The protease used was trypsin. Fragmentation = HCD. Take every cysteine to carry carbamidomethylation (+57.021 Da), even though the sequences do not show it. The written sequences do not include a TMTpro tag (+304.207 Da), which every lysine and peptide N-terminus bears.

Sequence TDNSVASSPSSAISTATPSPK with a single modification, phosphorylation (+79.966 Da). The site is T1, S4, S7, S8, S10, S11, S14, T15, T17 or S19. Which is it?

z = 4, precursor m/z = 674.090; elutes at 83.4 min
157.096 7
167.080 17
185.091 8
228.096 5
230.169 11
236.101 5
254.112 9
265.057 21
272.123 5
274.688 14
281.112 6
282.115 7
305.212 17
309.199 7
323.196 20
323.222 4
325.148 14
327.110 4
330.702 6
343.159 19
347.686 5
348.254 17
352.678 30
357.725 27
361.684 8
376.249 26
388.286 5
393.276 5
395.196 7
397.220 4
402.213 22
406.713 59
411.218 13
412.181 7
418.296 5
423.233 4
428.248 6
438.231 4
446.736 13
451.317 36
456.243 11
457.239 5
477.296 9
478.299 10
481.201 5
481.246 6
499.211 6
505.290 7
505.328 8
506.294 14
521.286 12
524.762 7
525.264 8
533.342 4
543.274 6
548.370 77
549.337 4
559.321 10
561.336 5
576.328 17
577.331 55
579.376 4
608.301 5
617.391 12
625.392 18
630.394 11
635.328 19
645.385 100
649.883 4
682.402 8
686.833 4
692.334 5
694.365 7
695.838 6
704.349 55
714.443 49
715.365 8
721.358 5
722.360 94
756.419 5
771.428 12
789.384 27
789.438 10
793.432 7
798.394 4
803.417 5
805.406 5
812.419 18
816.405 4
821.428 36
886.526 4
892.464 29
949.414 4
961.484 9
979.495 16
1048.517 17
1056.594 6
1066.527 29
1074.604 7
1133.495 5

There is a fit between y(4)^2 at 406.713, y(3) at 715.365 and y(4) at 812.419 and S19, and none between y(4)^2 at 406.713, y(3) at 715.365 and y(4) at 812.419 and T17. Putting the modification on S19 matches y(4)^2 at 406.713, y(3) at 715.365 and y(4) at 812.419; putting it on T15 does not. Agreement with y(4)^2 at 406.713, y(3) at 715.365 and y(4) at 812.419 is found for S19 but not for S14. The modification is on S19: TDNSVASSPSSAISTATPS[Phospho]PK.

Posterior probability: 99%
Annotation:
mz,ion
722.360,b(4)
548.370,y(2)
406.713,y(4)^2
704.349,b(4)-H2O
714.443,y(4)-H3PO4
821.428,b(5)
451.317,y(1)
892.464,b(6)
1066.527,b(8)
357.725,y(4)-H3PO4^2
265.057,int PS[Phospho]
635.328,b(3)
343.159,int ASSP
812.419,y(4)
305.212,cleaved tag
1048.517,b(8)-H2O
167.080,int SP-H2O
979.495,b(7)
274.688,y(2)^2
617.391,y(3)-H3PO4
521.286,b(2)
456.243,int PSSAI
254.112,int SSP-H2O
961.484,b(7)-H2O
185.091,int SP
715.365,y(3)
1074.604,y(8)-H3PO4
793.432,a(5)
694.365,a(4)
309.199,y(3)-H3PO4^2
157.096,int SP-CO
543.274,y(7)^2
803.417,b(5)-H2O
457.239,y(5)^2
272.123,int SSP
805.406,y(13)-H2O^2
886.526,y(6)-H3PO4